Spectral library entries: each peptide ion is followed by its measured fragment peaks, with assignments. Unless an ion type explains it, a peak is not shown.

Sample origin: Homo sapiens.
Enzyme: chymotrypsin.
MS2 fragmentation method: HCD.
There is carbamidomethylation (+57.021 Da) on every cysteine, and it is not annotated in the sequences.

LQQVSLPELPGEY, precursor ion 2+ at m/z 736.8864
136.076 46 immonium Y
182.081 83 y1
242.150 122 b2
284.124 422 int. PGE
293.113 129 y2-H2O
340.187 160 int. LPE
356.193 31 int. QQV
368.145 48 y3
370.208 126 b3
397.208 49 int. ELPG
447.188 41 y4-H2O
465.198 999 y4
538.298 47 b5-H2O
578.282 123 y5
623.304 76 int. PELPGE
641.401 31 a6
651.382 85 b6-H2O
669.389 81 b6
804.377 194 y7
Reliability: confident, 99%